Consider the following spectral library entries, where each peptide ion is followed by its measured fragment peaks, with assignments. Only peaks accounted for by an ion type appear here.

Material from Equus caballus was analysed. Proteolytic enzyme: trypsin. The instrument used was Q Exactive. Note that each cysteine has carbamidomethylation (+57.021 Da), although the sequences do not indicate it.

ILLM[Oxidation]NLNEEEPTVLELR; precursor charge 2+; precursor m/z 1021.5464
175.119 (44) = y1
199.181 (47) = a2
227.175 (79) = b2
262.086 (33) = int(M[Oxidation]N)
288.203 (59) = y2
375.169 (34) = int(LM[Oxidation]N)
417.245 (18) = y3
530.329 (28) = y4
827.500 (100) = y7
956.542 (29) = y8
1085.584 (45) = y9
1214.633 (55) = y10
1328.672 (86) = y11
How sure: very strong